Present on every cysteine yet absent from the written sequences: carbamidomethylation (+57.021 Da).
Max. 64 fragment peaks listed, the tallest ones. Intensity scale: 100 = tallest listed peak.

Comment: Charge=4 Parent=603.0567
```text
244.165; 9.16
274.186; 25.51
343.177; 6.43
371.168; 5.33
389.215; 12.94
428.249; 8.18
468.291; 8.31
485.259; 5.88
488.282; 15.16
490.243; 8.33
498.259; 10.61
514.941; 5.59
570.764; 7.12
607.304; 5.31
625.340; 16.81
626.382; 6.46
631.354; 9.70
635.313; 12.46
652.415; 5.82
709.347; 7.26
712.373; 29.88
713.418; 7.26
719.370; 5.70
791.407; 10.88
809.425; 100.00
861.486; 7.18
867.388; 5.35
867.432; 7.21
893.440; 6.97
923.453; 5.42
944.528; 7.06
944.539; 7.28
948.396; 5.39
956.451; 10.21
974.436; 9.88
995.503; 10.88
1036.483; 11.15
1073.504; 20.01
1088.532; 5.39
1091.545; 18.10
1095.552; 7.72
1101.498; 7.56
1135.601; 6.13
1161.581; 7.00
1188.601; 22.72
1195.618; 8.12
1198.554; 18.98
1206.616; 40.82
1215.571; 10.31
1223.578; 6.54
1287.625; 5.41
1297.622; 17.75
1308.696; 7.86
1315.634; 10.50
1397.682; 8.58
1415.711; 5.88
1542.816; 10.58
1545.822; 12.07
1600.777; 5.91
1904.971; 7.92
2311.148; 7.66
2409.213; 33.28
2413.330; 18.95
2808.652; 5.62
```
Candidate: VGWYHSHPHITVWPSHVDVR, 0.99
Modifications: none
Calculated monoisotopic mass: 2408.1927 Da
Intensity explained: 47%
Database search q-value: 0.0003
Observed mass: 2408.198 Da
Specificity: one end was not made by the enzyme
Order not fixed by the main ion series: V1-W3, Y4-H7, P8-H9, V19-R20
Labelled peaks: 274.186: y2, 343.177: b3, 371.168: internal WPS, 389.215: y3, 485.259: internal HPHI, 488.282: y4, 498.259: y8++, 514.941: y13+++, 625.340: y5, 635.313: internal PSHVDV, 712.373: y6, 791.407: y7-H2O, 809.425: y7, 867.388: b7, 995.503: y8, 1073.504: a9, 1101.498: b9, 1195.618: y10, 1297.622: b11-H2O, 1308.696: y11, 1315.634: b11, 1542.816: y13, 1600.777: b13

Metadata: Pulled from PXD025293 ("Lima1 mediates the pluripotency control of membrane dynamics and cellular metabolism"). Sample: Mus musculus. The protein sample was treated with trypsin for digestion. Spectrometer: timsTOF Pro. Fragment peaks have been charge-reduced to 1+ wherever their charge could be determined.